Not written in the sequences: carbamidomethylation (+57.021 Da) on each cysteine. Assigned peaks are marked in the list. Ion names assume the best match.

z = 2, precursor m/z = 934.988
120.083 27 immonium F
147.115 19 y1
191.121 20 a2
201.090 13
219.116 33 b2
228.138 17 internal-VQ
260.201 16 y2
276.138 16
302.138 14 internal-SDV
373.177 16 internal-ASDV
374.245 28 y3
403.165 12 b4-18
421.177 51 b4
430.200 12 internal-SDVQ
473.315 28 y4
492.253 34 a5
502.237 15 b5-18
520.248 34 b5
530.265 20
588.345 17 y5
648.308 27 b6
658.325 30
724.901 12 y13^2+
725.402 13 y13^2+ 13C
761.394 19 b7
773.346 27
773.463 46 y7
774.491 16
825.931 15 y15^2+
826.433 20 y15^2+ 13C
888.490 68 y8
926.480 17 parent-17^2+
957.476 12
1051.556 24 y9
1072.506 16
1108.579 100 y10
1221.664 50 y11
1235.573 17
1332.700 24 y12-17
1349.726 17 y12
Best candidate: FASDVQLGYN(+0.98)GKDVNLK (0.99)
Mods: deamidation on N10; Molecular formula: C83H129N21O28; Intensity explained: 84%; Backbone bonds with an ion: 13 of 16; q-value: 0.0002; From protein: Phosphocarrier protein HPr (ptsH, A0A1D2KKG1); Location: 29-45; Organism: Brochothrix thermosphacta; Residues the ladder does not order: F1-A2, S3-D4, G11-K12

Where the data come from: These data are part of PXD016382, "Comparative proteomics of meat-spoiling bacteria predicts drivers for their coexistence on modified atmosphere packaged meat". Experimental condition: material: bacterial cells; medium: meat simulation medium; time: exponential growth phase. The digestion used trypsin. MS instrument: Q Exactive HF-X | fragmentation: HCD.